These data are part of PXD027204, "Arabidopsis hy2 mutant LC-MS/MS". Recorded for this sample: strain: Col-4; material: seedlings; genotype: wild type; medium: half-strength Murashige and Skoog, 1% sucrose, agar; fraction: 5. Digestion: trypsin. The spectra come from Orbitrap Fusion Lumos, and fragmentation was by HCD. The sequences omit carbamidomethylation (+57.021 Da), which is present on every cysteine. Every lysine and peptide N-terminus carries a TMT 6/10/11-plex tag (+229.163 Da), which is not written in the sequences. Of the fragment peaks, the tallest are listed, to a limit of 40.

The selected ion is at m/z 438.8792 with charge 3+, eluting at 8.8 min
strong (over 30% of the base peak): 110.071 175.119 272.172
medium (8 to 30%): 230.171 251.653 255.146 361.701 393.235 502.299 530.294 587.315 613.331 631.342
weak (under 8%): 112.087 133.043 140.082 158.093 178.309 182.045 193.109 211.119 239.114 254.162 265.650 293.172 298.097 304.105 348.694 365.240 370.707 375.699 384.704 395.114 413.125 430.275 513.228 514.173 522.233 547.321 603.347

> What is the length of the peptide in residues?
It has 8 residues.

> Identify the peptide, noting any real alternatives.
YHTHCDPR, confident, 99%

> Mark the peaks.
175.119: y1+
272.172: y2+
393.235: b1+
530.294: b2+
265.650: b2++
631.342: b3+
384.704: b4++
522.233: b6++
158.093: y1-NH3+
254.162: y2-H2O+
255.146: y2-NH3+
613.331: b3-H2O+
375.699: b4-H2O++
513.228: b6-H2O++
365.240: a1+
502.299: a2+
603.347: a3+
211.119: int. HT-CO
239.114: int. HT
298.097: int. HC
413.125: int. HCD
514.173: int. THCD
110.071: immonium H
112.087: immonium R-NH3
133.043: immonium C(cam)
230.171: tag ion